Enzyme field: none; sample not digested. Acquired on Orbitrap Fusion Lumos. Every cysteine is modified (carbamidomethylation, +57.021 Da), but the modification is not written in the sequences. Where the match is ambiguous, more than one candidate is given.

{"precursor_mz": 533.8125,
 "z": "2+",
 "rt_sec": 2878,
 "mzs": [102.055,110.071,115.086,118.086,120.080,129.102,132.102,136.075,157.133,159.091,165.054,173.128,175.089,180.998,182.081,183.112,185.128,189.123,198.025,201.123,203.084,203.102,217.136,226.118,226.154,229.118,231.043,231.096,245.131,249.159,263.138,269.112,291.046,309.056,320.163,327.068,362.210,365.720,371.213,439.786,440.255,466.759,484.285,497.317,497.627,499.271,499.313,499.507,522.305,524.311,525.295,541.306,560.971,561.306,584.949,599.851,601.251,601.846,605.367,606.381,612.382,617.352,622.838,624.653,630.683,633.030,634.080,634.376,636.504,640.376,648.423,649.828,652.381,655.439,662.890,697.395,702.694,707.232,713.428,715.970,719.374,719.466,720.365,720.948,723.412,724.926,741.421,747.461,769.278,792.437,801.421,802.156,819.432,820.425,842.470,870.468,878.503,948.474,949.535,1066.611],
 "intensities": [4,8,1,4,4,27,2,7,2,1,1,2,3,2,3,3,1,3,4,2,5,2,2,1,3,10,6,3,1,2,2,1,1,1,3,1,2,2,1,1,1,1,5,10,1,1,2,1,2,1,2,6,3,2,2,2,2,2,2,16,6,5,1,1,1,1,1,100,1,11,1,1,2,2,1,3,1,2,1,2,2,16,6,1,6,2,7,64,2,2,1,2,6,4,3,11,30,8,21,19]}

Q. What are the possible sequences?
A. RLLNHIMAV
Assignment confidence: fairly confident

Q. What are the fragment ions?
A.
110.071	Imm-H
118.086	y1
175.089	internal-MA-CO
189.123	y2
203.084	internal-MA
217.136	internal-IM-CO
245.131	internal-IM
320.163	y3
365.720	b6-NH3^2
466.759	b8-NH3^2
497.317	b4
525.295	precursor-NH3^2
606.381	a5
617.352	b5-NH3
634.376	b5
719.466	a6
747.461	b6
878.503	b7
949.535	b8
1066.611	precursor